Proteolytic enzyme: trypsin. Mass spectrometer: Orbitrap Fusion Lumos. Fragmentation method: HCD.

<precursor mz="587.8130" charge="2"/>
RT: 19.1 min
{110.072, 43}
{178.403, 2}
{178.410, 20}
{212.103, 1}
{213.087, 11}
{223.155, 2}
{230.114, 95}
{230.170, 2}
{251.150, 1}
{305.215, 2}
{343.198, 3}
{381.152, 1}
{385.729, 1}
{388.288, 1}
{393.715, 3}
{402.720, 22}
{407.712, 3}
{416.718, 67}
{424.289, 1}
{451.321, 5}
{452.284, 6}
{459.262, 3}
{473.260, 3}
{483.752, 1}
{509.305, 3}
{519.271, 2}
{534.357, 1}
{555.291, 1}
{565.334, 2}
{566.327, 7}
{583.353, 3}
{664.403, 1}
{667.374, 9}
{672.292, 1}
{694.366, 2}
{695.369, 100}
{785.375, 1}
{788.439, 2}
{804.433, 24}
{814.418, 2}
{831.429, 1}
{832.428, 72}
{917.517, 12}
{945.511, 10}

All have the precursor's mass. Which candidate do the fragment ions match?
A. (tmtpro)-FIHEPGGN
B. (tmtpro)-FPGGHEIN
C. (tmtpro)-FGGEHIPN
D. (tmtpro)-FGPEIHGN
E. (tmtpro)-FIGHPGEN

C - (tmtpro)-FGGEHIPN. In terms of matched b and y ions, the counts are 1 for A, 1 for B, 10 for C, 2 for D and 1 for E.

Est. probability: 0.99
Fragment annotation: 110.072 is H immonium, 212.103 is y2-H2O, 213.087 is y2-NH3, 223.155 is HI-CO internal, 230.114 is y2, 251.150 is HI internal, 305.215 is cleaved tag, 343.198 is y3, 381.152 is GGEH internal, 407.712 is b5-H2O(2+), 416.718 is b5(2+), 424.289 is a1, 452.284 is b1, 473.260 is b6(2+), 509.305 is b2, 566.327 is b3, 667.374 is a4, 695.369 is b4, 804.433 is a5, 814.418 is b5-H2O, 832.428 is b5, 917.517 is a6, 945.511 is b6